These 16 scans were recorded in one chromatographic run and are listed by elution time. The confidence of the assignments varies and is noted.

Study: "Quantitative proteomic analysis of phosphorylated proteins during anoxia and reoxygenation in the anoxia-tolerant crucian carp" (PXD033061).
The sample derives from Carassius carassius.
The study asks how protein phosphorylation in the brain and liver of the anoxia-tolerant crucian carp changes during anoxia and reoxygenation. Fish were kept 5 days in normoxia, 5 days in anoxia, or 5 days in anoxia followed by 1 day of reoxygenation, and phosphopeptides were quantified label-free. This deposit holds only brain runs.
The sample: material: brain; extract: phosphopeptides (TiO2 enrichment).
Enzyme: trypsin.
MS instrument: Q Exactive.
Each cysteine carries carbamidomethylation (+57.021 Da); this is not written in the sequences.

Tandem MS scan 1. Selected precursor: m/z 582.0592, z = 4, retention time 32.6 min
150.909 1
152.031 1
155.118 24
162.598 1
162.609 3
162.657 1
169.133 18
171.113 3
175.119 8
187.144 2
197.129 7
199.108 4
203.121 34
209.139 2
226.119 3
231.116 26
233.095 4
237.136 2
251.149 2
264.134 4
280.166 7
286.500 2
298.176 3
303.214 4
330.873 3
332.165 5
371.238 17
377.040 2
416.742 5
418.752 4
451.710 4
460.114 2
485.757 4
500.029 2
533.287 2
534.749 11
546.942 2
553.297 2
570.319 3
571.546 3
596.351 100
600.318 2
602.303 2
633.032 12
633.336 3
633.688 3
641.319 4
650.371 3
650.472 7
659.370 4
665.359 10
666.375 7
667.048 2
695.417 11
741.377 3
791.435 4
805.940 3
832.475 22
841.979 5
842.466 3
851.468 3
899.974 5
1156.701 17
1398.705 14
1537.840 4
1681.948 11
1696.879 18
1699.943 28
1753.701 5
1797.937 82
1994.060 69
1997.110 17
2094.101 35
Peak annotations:
y1 +R	175.119
y3 +PV	371.238
y5 +PQ	596.351
y6 +V	695.417
y7 +H	832.475
y7++	416.742
y10 +PVK	1156.701
y15	1696.879
y16 +T	1797.937
y18 +PV	1994.060
y18+++	665.359
b2 +VM	231.116
b3 +T	332.165
y16-H3PO4	1699.943
y19-H3PO4	1997.110
a2	203.121
int(PV-CO)	169.133
int(TP-CO)	171.113
int(PV)	197.129
int(TP)	199.108
int(HV-CO)	209.139
int(PQ)	226.119
int(MT)	233.095
int(HV)	237.136
int(TPV-H2O)	280.166
int(TPV)	298.176
Top candidate: VMTPVTSGKTS[+79.9663]PVKHVPQPVR [toss-up, 50%] or VMTPVTS[+79.9663]GKTSPVKHVPQPVR [long shot, 20%] or VMTPVT[+79.9663]SGKTSPVKHVPQPVR [long shot, 15%] or VMTPVTSGKT[+79.9663]SPVKHVPQPVR [long shot, 10%]

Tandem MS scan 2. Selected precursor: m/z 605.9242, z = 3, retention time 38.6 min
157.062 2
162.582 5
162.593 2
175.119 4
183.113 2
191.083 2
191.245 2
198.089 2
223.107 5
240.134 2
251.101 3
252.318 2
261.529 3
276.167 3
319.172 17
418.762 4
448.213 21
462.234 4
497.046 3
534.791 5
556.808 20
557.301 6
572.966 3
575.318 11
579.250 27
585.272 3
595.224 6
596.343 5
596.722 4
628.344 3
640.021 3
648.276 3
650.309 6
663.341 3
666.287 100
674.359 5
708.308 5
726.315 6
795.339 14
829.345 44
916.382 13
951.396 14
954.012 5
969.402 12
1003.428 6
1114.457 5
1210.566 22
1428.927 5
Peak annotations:
y1 +R	175.119
y3 +GS	319.172
y4 +E	448.213
y5 +M	579.250
y6 +S	666.287
y7 +Y	829.345
y8 +S	916.382
y9 +S	1003.428
b6	726.315
y6-H2O	648.276
b5-H2O	595.224
b6-H3PO4	628.344
b6-H2O	708.308
b7-H2O	795.339
b9-H2O	969.402
int(SY-CO)	223.107
int(SY)	251.101
Top candidate: SRT[+79.9663]TSLSSSYSMEGSR [long shot, 35%] or S[+79.9663]RTTSLSSSYSMEGSR [long shot, 30%] or SRTT[+79.9663]SLSSSYSMEGSR [long shot, 20%] or SRTTS[+79.9663]LSSSYSMEGSR [long shot, 5%]

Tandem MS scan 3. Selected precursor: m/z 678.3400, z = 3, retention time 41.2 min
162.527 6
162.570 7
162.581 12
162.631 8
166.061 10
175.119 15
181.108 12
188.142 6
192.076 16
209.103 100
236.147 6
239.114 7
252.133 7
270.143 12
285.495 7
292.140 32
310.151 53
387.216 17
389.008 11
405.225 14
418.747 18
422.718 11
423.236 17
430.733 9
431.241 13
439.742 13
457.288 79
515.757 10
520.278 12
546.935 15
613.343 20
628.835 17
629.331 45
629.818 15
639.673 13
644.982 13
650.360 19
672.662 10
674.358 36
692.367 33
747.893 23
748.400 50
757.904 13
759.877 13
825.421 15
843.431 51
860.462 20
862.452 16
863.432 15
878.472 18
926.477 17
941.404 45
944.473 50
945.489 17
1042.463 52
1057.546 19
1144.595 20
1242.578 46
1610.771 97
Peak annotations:
y1 +R	175.119
y4 +PGK	457.288
y8	941.404
y9 +T	1042.463
y11 +SL	1242.578
y15	1610.771
y16++ +L	862.452
b2 +AH	209.103
b3 +T	310.151
b4 +L	423.236
b5 +P	520.278
b7 +AT	692.367
b9 +VS	878.472
b9++	439.742
y6-H3PO4	613.343
y8-H3PO4	843.431
y9-H3PO4	944.473
y10-H3PO4	1057.546
y11-H3PO4	1144.595
b3-H2O	292.140
b4-H2O	405.225
b7-H2O	674.358
b8-H2O++	387.216
b9-H2O	860.462
b9-H2O++	430.733
a2	181.108
precursor-NH3+++	672.662
int(HT)	239.114
int(PAT-H2O)	252.133
int(PAT)	270.143
Top candidate: AHTLPATVSLTTESS[+79.9663]PGKR [likely, 80%] or AHTLPATVSLTTES[+79.9663]SPGKR [long shot, 15%]

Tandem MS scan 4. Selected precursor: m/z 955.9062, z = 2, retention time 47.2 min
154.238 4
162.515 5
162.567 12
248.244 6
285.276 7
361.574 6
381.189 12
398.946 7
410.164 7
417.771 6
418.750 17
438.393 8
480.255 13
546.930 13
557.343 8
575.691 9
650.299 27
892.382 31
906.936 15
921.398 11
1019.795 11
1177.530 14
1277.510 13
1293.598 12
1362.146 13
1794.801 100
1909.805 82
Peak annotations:
y7	892.382
y10 +PTS	1177.530
b4	381.189
b5 +V	480.255
Top candidate: VGHSVSS[+79.9663]PTSPCEDMIK [toss-up, 60%] or VGHSVS[+79.9663]SPTSPCEDMIK [long shot, 25%]

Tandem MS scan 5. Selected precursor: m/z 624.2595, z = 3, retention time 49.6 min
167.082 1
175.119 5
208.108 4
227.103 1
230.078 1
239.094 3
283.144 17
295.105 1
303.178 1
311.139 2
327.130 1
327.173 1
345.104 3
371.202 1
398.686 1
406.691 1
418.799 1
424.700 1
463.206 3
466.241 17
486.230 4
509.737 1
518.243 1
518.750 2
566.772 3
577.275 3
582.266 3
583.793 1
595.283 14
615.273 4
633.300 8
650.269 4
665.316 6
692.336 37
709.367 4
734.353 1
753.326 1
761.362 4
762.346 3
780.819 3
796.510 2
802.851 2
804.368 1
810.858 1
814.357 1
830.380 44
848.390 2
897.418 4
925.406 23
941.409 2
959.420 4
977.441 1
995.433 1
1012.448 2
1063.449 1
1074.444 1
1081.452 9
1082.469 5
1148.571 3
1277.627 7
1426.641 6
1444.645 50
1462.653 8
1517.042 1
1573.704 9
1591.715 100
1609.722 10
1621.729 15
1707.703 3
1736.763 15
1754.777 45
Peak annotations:
y1 +R	175.119
y2 +Q	303.178
y3 +Y	466.241
y4 +E	595.283
y5 +P	692.336
y12++	780.819
y13 +F	1707.703
b2 +YF	311.139
b4 +DR	582.266
b6++ +VD	398.686
b7 +E	925.406
b7++	463.206
y4-H2O	577.275
y6-H3PO4	761.362
y7-H3PO4	848.390
y7-H3PO4++	424.700
y8-H3PO4	977.441
y12-H3PO4	1462.653
y13-H3PO4	1609.722
b9-H3PO4	1081.452
a2	283.144
int(DRV)	371.202
int(DRVD)	486.230
Top candidate: YFDRVDESS[+79.9663]PEYQR [very likely, 95%]

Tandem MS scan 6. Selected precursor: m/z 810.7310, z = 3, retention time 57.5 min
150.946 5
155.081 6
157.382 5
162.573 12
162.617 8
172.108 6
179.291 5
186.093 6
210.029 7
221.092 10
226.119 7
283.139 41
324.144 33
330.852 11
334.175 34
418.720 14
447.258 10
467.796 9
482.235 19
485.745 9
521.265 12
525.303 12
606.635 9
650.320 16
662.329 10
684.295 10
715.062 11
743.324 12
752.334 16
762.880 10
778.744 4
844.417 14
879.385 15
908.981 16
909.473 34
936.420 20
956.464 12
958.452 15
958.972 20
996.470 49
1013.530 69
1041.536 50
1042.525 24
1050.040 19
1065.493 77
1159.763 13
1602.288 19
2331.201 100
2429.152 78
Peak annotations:
y4	482.235
y6 +SD	684.295
y9 +PSK	996.470
y15++	879.385
b2 +GY	221.092
b3 +L	334.175
b4 +L	447.258
y10-H3PO4	1065.493
Top candidate: GYLLLLTHNNKS[+79.9663]PSKSDYGSR [very likely, 85%]

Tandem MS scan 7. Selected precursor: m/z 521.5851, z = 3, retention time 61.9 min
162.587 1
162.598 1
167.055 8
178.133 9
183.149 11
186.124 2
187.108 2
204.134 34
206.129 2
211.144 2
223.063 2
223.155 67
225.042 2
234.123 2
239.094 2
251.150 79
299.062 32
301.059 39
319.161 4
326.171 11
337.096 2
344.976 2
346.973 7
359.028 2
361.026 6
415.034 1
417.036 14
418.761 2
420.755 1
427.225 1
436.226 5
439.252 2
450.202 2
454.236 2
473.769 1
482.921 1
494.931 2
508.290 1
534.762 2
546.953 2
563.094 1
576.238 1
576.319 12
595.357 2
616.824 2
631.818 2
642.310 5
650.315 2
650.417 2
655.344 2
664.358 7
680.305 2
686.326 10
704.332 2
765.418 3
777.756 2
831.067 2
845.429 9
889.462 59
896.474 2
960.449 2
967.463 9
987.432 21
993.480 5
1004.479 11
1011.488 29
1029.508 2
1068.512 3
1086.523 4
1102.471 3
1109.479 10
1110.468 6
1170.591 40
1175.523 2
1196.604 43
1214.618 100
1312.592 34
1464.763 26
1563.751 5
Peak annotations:
y2 +GK	204.134
y3 +D	319.161
y4 +M	450.202
y8	987.432
y11 +PID	1312.592
b2 +HL	251.150
b5 +PID	576.319
b11++	680.305
y2-H2O	186.124
y2-NH3	187.108
y8-H3PO4	889.462
y9-H3PO4	1004.479
y11-H3PO4	1214.618
y12-H3PO4++	664.358
y12-H2O++	704.332
b9-H3PO4++	508.290
a2	223.155
int(LP-CO)	183.149
int(LP)	211.144
int(PID)	326.171
int(LPID)	439.252
int(PIDLR)	595.357
Top candidate: HLPIDLRTS[+79.9663]MDGK [likely, 80%] or HLPIDLRT[+79.9663]SMDGK [long shot, 20%]

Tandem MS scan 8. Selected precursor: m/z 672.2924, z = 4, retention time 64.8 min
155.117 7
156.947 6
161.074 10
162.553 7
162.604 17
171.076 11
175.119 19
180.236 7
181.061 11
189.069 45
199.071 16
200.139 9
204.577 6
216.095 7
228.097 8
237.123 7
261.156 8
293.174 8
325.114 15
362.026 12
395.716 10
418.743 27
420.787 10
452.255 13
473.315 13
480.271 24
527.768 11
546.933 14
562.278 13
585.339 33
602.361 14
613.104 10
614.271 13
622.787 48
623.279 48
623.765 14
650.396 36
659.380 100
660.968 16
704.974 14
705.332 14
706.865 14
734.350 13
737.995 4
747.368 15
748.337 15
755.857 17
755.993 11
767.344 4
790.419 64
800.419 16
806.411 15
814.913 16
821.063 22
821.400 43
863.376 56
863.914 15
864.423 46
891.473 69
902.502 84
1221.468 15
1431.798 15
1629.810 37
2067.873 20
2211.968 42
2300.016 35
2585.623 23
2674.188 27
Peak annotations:
y1 +R	175.119
y4 +GLK	473.315
y5 +E	602.361
y6 +G	659.380
y7 +M	790.419
y7++	395.716
y8 +T	891.473
y9++ +Y	527.768
y3-NH3++	200.139
y5-NH3	585.339
y5-NH3++	293.174
b2-H3PO4	199.071
Top candidate: ES[+79.9663]GNSTMGRTSLDDTYTMGEGLKR [long shot, 25%] or ESGNS[+79.9663]TMGRTSLDDTYTMGEGLKR [long shot, 25%] or ESGNSTMGRTS[+79.9663]LDDTYTMGEGLKR [long shot, 15%] or ESGNST[+79.9663]MGRTSLDDTYTMGEGLKR [long shot, 15%]

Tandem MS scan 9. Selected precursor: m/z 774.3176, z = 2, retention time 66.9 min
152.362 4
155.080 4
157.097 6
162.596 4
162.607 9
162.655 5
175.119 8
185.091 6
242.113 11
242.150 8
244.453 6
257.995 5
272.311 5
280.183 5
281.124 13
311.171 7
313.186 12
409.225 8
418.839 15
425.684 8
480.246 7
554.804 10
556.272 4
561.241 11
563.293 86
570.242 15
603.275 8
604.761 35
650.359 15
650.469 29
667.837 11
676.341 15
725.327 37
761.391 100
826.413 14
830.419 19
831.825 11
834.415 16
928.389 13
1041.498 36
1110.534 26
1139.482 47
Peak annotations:
y1 +R	175.119
y3 +SF	409.225
y5 +PG	563.293
y7 +PT	761.391
y8 +S[+79.9663]	928.389
y10 +PN	1139.482
y10++	570.242
b2 +IQ	242.150
y8-H3PO4	830.419
y10-H3PO4	1041.498
y10-H2O++	561.241
y11-H3PO4++	604.761
b3-H3PO4	311.171
precursor-H3PO4++	725.327
int(PG)	155.080
int(PGS)	242.113
Top candidate: IQS[+79.9663]PNS[+79.9663]PTPGSFR [near certain, 99%]

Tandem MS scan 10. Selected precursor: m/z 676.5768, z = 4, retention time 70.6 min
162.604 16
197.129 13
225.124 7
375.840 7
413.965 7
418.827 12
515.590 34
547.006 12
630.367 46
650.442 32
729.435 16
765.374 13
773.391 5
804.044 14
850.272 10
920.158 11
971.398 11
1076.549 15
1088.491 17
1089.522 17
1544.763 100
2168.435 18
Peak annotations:
y6	630.367
y7 +V	729.435
y10 +SEM	1076.549
y14	1544.763
y14+++	515.590
b2 +[-17.0265]-QL	225.124
b10	1088.491
a2	197.129
Top candidate: [-17.0265]-QLADGTFKEDAPAYHSEMVGNVRGK [very likely, 90%]

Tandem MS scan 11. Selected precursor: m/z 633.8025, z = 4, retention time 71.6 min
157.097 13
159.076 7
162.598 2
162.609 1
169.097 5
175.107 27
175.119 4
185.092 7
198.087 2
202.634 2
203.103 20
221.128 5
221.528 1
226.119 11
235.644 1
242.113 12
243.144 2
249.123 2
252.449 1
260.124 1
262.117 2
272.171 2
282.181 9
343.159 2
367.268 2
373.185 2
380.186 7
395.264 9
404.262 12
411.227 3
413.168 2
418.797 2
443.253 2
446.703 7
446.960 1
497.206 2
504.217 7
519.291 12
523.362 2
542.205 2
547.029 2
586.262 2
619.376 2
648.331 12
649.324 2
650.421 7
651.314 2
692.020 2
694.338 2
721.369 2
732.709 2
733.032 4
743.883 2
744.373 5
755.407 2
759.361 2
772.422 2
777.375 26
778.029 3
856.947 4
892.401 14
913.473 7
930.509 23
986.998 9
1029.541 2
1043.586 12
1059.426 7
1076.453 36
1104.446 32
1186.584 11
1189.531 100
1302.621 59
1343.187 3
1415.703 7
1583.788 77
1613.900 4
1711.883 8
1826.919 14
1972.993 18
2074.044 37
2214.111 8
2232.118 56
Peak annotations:
y1 +R	175.119
y3 +TK	404.262
y3++	202.634
y4 +D	519.291
y5 +E	648.331
y6 +E	777.375
y7 +D	892.401
y7++	446.703
y8++ +D	504.217
b2 +TT	203.103
b3 +G	260.124
y6-H2O	759.361
y6-H2O++	380.186
y9-H3PO4	1076.453
y10-H3PO4	1189.531
y11-H3PO4	1302.621
y12-H3PO4	1415.703
y14-H3PO4	1583.788
y15-H3PO4	1711.883
y16-H3PO4++	913.473
y17-H3PO4	1972.993
y17-H3PO4++	986.998
y18-H3PO4	2074.044
y20-H3PO4	2232.118
b2-H2O	185.092
b3-H2O	242.113
b4-H2O	343.159
a2	175.107
int(TG)	159.076
int(PA)	169.097
int(TF-CO)	221.128
int(NK)	243.144
int(TF)	249.123
int(FN)	262.117
int(PAL)	282.181
int(PALL)	395.264
Top candidate: TTGTTFNKPALLLS[+79.9663]DDEEDTKR [near certain, 99%]

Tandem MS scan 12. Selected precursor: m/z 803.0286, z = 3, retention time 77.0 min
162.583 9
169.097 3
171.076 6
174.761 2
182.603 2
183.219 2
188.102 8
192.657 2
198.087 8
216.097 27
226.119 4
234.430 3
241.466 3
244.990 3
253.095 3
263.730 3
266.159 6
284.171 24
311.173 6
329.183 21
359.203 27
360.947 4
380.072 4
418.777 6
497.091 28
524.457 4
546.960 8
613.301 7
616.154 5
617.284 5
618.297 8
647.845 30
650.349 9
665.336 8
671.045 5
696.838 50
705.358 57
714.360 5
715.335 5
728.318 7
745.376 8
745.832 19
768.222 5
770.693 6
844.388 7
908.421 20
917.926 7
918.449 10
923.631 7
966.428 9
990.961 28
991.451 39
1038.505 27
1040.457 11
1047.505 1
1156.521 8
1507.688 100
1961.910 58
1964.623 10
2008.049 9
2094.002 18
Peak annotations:
y2 +HK	284.171
y5 +DVD	613.301
y6 +D	728.318
y17++	966.428
b2 +NT	216.097
b3 +L	329.183
b8	918.449
y18-H3PO4++	990.961
y19-H3PO4	2094.002
y19-H3PO4++	1047.505
b2-H2O	198.087
b3-H2O	311.173
b6-NH3	617.284
a2	188.102
Top candidate: NTLFGTFHVAHSS[+79.9663]SLDDVDHK [long shot, 35%] or NTLFGTFHVAHS[+79.9663]SSLDDVDHK [long shot, 30%] or NTLFGTFHVAHSSS[+79.9663]LDDVDHK [long shot, 25%]

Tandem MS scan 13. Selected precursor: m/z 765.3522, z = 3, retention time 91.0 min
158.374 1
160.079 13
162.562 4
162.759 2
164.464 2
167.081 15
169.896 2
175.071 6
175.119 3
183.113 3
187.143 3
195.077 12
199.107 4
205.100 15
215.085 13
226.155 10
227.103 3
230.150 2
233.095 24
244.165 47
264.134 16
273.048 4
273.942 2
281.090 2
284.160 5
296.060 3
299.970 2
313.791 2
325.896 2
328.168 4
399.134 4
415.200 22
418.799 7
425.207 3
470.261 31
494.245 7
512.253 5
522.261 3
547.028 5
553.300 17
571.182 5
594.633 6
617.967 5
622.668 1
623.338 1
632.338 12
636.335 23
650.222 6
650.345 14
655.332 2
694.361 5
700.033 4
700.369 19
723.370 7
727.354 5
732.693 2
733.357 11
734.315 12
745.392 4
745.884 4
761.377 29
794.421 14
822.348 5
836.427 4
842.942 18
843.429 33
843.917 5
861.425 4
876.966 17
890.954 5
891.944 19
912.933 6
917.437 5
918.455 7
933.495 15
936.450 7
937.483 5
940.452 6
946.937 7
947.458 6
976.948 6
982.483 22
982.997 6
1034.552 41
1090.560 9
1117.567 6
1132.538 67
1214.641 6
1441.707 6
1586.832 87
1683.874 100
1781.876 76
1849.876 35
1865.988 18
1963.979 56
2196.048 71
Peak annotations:
y2 +PK	244.165
y4 +PE	470.261
y6 +PS[+79.9663]	734.315
y10	1132.538
y16	1781.876
b2 +MT	233.095
y2-H2O	226.155
y6-H3PO4	636.335
y7-H3PO4	723.370
y10-H3PO4	1034.552
y14-H3PO4++	745.392
y15-H3PO4	1586.832
y16-H3PO4	1683.874
y18-H3PO4	1963.979
y18-H3PO4++	982.483
b2-H2O	215.085
b3-H2O	328.168
b4-H3PO4	415.200
b5-H3PO4	512.253
b9-H3PO4	936.450
b18-H3PO4++	976.948
a2	205.100
precursor-H3PO4+++	732.693
int(PT)	199.107
int(PE)	227.103
int(TK)	230.150
int(IS[+79.9663])	281.090
int(PPET)	425.207
int(PPETK)	553.300
Top candidate: MTIS[+79.9663]PPPETKPTLSPS[+79.9663]PEPK [very likely, 90%] or MTIS[+79.9663]PPPETKPTLS[+79.9663]PSPEPK [long shot, 5%]

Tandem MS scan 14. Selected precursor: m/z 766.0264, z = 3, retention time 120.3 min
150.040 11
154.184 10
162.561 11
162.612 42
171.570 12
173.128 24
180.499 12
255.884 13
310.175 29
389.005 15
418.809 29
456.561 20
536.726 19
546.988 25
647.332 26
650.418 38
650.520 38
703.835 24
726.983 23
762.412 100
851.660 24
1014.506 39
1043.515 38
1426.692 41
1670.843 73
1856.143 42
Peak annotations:
y2 +YK	310.175
y7	762.412
y9 +HD	1014.506
y15	1670.843
Top candidate: IS[+79.9663]SGSNPFLDIAHDPNAAVYK [long shot, 30%] or ISS[+79.9663]GSNPFLDIAHDPNAAVYK [long shot, 20%] or ISSGS[+79.9663]NPFLDIAHDPNAAVYK [long shot, 5%]

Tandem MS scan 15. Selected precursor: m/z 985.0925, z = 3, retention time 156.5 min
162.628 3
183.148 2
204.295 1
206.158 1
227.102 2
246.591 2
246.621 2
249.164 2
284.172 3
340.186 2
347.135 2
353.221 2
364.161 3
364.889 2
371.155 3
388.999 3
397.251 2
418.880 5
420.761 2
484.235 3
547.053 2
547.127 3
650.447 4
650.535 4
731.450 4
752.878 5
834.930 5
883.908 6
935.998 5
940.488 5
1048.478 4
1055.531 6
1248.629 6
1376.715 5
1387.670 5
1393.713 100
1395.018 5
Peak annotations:
y2 +HK	284.172
y3 +L	397.251
y7	940.488
y11	1393.713
y12-NH3++	752.878
int(PE)	227.102
int(PEI)	340.186
Top candidate: QTST[+79.9663]PNAS[+79.9663]DLEQQPEINVEEWLHK [long shot, 15%] or QTS[+79.9663]T[+79.9663]PNASDLEQQPEINVEEWLHK [long shot, 15%] or QT[+79.9663]ST[+79.9663]PNASDLEQQPEINVEEWLHK [long shot, 10%] or QTS[+79.9663]TPNAS[+79.9663]DLEQQPEINVEEWLHK [long shot, 5%]

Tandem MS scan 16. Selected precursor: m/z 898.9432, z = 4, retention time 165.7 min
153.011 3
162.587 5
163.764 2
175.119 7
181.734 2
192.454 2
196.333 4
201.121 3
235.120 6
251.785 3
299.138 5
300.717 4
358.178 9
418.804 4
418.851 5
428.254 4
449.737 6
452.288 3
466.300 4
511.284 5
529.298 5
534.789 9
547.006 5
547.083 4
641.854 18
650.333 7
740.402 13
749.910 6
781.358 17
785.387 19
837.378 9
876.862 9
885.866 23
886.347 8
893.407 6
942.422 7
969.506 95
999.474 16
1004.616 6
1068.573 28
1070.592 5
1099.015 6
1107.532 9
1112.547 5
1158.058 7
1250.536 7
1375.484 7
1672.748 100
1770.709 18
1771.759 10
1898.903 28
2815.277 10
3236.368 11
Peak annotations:
y1 +R	175.119
y6	781.358
y14	1770.709
y14++	885.866
y18++	1099.015
b3 +M[+15.9949]PI	358.178
b7	785.387
b9 +LA	969.506
b10 +V	1068.573
y14-H3PO4	1672.748
y14-H2O++	876.862
y15-H3PO4++	893.407
y16-H3PO4	1898.903
int(PH)	235.120
int(VLTN)	428.254
int(PIIQ)	452.288
Top candidate: M[+15.9949]PIIQDALAVLTNTVIIPHSTWDVS[+79.9663]PHQEDR [likely, 80%]